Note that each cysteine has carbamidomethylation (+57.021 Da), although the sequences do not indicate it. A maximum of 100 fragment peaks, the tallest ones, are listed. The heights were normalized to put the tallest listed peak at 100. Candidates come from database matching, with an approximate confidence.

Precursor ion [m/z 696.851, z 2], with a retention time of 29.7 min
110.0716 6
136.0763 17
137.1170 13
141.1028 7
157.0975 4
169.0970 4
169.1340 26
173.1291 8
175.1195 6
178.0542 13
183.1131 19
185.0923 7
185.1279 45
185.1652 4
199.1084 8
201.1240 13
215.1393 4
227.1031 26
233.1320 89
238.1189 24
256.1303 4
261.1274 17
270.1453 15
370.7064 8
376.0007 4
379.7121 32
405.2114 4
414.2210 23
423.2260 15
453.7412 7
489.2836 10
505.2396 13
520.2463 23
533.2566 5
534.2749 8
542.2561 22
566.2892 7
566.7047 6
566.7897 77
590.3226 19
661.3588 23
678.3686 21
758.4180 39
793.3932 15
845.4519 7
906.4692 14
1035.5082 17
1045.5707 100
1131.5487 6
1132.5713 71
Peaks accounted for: 185.13 -> y1 +R[Label:13C(6)15N(4)]; 678.37 -> y5; 793.39 -> y6 +D; 906.47 -> y7 +I; 453.74 -> y7++; 1035.51 -> y8 +E; 1132.57 -> y9 +P; 566.79 -> y9++; 261.13 -> b2 +M[Oxidation]L; 423.23 -> b4-CH4SO; 233.13 -> a2
Peptide matches:
1. M[Oxidation]LPEIDQNK[Label:13C(6)15N(2)]DR[Label:13C(6)15N(4)]: 99%
Modified residues: oxidation on M1, a heavy SILAC label on K9 and a heavy SILAC label on R11 | Monoisotopic mass: 1391.6834 Da | Explained intensity: 40% | Bonds covered: 6 of 10 | Measured neutral mass: 1391.687 Da

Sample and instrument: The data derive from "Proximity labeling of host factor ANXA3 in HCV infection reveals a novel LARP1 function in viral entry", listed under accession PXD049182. Experimental condition: organism: Homo sapiens; hepatitis C virus; strain: Huh7.5; material: cell lysate streptavidin pull-down; extract: biotinylated proteins, streptavidin enrichment, in-gel trypsin digest. Protease used: trypsin. Mass spectrometer: Q Exactive. Fragmentation method: HCD.